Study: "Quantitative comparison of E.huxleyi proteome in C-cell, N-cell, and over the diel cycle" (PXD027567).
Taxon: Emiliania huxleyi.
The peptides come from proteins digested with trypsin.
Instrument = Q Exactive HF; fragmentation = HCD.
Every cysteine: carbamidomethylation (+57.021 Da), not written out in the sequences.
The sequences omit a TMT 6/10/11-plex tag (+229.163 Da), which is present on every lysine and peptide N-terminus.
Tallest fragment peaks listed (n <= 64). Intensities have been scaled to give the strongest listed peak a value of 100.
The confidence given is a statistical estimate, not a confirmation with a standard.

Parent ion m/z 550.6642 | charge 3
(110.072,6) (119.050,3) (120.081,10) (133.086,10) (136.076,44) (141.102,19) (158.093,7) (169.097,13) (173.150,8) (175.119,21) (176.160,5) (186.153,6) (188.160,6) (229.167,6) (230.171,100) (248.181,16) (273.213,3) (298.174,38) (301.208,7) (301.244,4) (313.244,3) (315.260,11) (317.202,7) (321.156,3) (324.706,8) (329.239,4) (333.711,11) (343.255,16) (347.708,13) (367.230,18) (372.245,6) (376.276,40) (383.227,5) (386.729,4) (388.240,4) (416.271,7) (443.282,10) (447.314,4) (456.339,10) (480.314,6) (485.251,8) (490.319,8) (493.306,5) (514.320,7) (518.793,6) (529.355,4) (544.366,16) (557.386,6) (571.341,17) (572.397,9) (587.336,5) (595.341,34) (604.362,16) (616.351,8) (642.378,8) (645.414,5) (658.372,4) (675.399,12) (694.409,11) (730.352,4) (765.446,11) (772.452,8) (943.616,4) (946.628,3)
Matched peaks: 110.072 (imm H), 230.171 (intact tag), 298.174 (b3++), 347.708 (b4++), 367.230 (b1+), 376.276 (y1+), 383.227 (b5++), 386.729 (y5++), 480.314 (b2+), 490.319 (y2+), 587.336 (y3-NH3+), 595.341 (b3+), 604.362 (y3+), 642.378 (y10++), 658.372 (y4-NH3+), 675.399 (y4+), 694.409 (b4+), 765.446 (b5+), 772.452 (y5+)
Suggested sequence: HIDVAIPANNK
P(correct): 0.99
Chemical formula: C68[13C]8H126N18[15N]2O20
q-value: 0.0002
Protein's organism: Emiliania huxleyi
Precursor neutral mass: 1648.971 Da
Residues the ladder does not order: none